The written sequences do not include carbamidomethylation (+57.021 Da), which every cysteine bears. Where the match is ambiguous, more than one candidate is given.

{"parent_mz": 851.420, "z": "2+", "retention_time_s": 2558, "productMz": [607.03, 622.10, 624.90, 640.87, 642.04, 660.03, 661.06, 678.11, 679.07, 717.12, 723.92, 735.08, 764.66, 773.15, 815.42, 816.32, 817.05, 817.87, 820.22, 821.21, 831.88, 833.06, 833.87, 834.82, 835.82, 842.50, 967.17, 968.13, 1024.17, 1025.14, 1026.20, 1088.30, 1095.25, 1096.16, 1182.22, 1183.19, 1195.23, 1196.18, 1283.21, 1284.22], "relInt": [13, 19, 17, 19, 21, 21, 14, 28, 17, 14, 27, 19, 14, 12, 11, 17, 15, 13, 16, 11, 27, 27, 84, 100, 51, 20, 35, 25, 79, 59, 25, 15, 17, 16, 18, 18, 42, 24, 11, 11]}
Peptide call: GVVYTSAGPTFASESTK
Conf.: 99%
Elemental formula: C75H116N18O27; Theoretical neutral mass: 1700.8257 Da; Explained intensity: 36%; Bond coverage: 7 of 16; Precursor neutral mass: 1700.825 Da
Peaks accounted for:
- y10, 1024.17
- y10 M+1, 1025.14
- y9, 967.17
- b7, 678.11
- y9 M+1, 968.13
- y13++, 642.04
- b7-H2O, 660.03
- y6, 622.10
- b8, 735.08
- y12, 1182.22
- y11, 1095.25
- b8-H2O, 717.12
- b6, 607.03
- y15++, 773.15

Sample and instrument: The sample was digested using trypsin. The peptide ions were fragmented by CID. MS2 resolution: low (0.5 m/z tolerance).